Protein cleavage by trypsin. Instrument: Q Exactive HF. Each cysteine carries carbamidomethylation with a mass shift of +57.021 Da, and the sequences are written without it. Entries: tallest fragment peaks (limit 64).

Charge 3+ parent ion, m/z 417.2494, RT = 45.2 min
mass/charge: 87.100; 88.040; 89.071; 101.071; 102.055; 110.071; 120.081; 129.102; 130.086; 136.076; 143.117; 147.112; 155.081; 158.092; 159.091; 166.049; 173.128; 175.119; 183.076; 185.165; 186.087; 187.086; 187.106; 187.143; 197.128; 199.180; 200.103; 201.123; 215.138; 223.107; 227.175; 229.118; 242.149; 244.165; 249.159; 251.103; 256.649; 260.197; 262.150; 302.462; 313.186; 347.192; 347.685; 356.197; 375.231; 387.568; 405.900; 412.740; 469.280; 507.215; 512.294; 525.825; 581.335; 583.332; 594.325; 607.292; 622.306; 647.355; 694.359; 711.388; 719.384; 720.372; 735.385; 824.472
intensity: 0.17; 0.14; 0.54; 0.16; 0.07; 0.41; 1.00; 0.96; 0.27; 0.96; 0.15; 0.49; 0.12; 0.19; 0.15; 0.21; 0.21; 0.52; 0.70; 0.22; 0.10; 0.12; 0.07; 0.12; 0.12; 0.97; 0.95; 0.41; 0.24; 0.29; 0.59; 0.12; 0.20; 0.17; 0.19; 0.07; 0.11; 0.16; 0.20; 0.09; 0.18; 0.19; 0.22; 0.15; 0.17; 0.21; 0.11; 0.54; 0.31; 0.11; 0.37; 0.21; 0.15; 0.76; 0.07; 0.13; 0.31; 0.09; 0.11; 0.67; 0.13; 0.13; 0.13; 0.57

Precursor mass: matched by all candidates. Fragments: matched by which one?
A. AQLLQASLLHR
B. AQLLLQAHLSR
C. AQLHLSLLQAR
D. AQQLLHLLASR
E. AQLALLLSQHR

Answer: B
Matched b and y ions per candidate: 7 for A, 14 for B, 5 for C, 4 for D and 5 for E.

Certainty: high
Fragment matches: internal LL-CO (199.180) | b2 (200.103) | y5 (583.332) | b2-NH3 (183.076) | y6 (711.388) | internal LL (227.175) | y7 (824.472) | y7 2+ (412.740) | y1 (175.119) | internal LS (201.123) | immonium H (110.071) | y4 (512.294) | y8 2+ (469.280) | y6-NH3 2+ (347.685) | y9 2+ (525.825) | internal LS-CO (173.128) | internal QL (242.149) | y2 (262.150) | y6-H2O 2+ (347.192) | y1-NH3 (158.092) | b3 (313.186) | y3 (375.231) | immonium Q (101.071) | y10-NH3 2+ (581.335) | y6 2+ (356.197) | y4 2+ (256.649) | y6-NH3 (694.359)